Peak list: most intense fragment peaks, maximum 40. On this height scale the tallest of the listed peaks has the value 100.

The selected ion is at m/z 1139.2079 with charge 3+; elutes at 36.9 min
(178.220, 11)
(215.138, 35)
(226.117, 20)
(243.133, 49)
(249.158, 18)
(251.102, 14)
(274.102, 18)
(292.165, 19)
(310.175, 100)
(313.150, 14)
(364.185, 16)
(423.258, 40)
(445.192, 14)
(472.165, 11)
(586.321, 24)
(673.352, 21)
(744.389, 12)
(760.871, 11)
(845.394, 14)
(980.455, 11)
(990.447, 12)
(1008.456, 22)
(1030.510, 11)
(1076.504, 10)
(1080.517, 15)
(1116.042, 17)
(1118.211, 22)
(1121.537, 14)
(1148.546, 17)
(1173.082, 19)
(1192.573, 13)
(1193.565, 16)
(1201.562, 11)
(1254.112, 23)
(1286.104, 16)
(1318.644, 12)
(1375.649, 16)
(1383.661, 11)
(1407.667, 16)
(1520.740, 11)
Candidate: LESDASNKYLAM[+15.9949]AAWLDRNGYANTASYLYK (99%)
Elemental formula: C152H227N39O49S | Error: -5.0 ppm | Matched intensity: 65% | Bond coverage: 15 of 29 | Taxon: Flavobacterium johnsoniae | Residues whose order the peaks leave open: L1-E2, S3-D4, A5-K8, M12-D17, R18-G20, A22-N23, Y29-K30
Fragment annotation:
(178.220, 11) "n/a"
(215.138, 35) "a2"
(226.117, 20) "n/a"
(243.133, 49) "b2"
(249.158, 18) "n/a"
(251.102, 14) "internal-SY"
(274.102, 18) "internal-SDA"
(292.165, 19) "y2-H2O"
(310.175, 100) "y2"
(313.150, 14) "n/a"
(364.185, 16) "y6-NH3(2+)"
(423.258, 40) "y3"
(445.192, 14) "b4"
(472.165, 11) "n/a"
(586.321, 24) "y4"
(673.352, 21) "y5"
(744.389, 12) "y6"
(760.871, 11) "y13(2+)"
(845.394, 14) "b8"
(980.455, 11) "n/a"
(990.447, 12) "b9-H2O"
(1008.456, 22) "b9"
(1030.510, 11) "y9"
(1076.504, 10) "n/a"
(1080.517, 15) "n/a"
(1116.042, 17) "n/a"
(1118.211, 22) "n/a"
(1121.537, 14) "b10"
(1148.546, 17) "n/a"
(1173.082, 19) "n/a"
(1192.573, 13) "b11"
(1193.565, 16) "y10"
(1201.562, 11) "n/a"
(1254.112, 23) "n/a"
(1286.104, 16) "b23(2+)"
(1318.644, 12) "n/a"
(1375.649, 16) "n/a"
(1383.661, 11) "n/a"
(1407.667, 16) "n/a"
(1520.740, 11) "y13"

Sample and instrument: The sample was prepared from Flavobacterium johnsoniae UW101. Sample conditions: strain: UW101; material: soluble fraction; extract: SDS-PAGE gel bands, trypsin digest. The protease here was trypsin. The data come from Orbitrap Fusion Lumos.